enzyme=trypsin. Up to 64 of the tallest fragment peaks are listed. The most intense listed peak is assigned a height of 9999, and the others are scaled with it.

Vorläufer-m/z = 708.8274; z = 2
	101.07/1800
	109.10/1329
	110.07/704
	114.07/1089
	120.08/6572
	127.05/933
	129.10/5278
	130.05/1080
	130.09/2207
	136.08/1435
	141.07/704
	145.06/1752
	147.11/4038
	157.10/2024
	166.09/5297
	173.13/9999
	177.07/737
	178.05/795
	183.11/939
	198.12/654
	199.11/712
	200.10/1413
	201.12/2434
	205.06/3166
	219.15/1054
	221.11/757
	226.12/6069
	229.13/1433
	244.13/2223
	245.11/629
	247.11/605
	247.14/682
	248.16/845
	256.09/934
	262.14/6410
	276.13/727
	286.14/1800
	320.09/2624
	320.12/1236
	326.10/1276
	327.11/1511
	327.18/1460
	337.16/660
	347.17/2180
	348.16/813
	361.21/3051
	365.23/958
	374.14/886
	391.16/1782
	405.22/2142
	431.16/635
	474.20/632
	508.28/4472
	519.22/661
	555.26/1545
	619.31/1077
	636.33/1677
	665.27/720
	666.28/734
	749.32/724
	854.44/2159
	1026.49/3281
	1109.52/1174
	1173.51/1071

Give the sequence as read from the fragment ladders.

From precursor m/z 708.8274 and charge 2+, the neutral mass comes to 1415.640 Da.

y ions in order from the C-terminus, measured from water plus a proton (19.018):
y1 147.11: +128.09 = K
y2 262.14: +115.03 = D
y3 361.21: +99.07 = V
y4 508.28: +147.07 = F
y5 636.33: +128.05 = Q
y7 854.44: +218.11 = a mass that would fit A + F
y9 1026.49: +172.05 = a mass that would fit D + G
y10 1173.51: +147.02 = M(+15.99)
Going from the last y ion to the whole peptide (MH+): 243.14 = a mass that would fit D + K, or R + S

The b ladder begins at 1.007 (a proton) and is read from the N-terminus:
b? 145.06: +144.05 = a mass that would fit G + S
b? 244.13: +99.07 = V
b? 391.16: +147.03 = M(+15.99)

That gives {144.05}VM[+15.9949]{172.05}{218.11}QFVDK; these steps do not settle the rest.

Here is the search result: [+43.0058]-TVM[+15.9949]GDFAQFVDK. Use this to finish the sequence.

[+43.0058]-T accounts for the 144.05 gap (calc. 144.053).
GD accounts for the 172.05 gap (calc. 172.048).
FA accounts for the 218.11 gap (calc. 218.106).
Its calculated mass is 1415.639 Da, and the precursor gives 1415.640.

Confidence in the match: very likely
What each peak is:
101.07  imm Q
120.08  imm F
129.10  y1-H2O
130.09  y1-NH3
145.06  b1
147.11  y1
226.12  b2-H2O
244.13  b2
245.11  y2-NH3
262.14  y2
320.09  int. M[+15.9949]GD
320.12  int. GDF
347.17  int. FAQ
361.21  y3
391.16  b3
508.28  y4
619.31  y5-NH3
636.33  y5
854.44  y7
1026.49  y9
1109.52  y10-CH4SO
1173.51  y10